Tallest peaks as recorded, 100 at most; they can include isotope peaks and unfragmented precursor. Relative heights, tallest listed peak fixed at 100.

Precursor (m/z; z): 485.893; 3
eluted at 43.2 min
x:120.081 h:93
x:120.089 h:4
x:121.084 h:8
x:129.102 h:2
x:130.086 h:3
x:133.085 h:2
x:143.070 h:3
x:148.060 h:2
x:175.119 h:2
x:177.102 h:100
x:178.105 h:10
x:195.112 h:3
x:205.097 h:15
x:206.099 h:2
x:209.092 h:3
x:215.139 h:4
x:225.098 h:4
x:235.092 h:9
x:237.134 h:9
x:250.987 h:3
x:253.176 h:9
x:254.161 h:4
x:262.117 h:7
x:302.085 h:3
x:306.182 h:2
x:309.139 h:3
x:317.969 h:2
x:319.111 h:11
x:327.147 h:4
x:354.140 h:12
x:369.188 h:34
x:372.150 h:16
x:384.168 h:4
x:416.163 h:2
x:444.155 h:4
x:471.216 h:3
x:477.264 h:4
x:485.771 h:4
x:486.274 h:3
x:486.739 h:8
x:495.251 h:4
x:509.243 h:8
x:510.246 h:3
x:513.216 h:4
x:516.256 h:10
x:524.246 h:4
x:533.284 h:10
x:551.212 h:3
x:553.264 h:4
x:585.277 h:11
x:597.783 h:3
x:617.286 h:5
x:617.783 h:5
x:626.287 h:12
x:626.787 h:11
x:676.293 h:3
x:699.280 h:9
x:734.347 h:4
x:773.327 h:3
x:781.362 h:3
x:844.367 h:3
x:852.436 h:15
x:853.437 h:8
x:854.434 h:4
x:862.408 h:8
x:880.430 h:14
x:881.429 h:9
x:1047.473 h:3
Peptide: no peptide assigned

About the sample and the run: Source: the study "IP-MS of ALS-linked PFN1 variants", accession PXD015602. Species of origin: Homo sapiens. Digestion was done with trypsin. The fragmentation method was HCD, and the measurements were made on Q Exactive.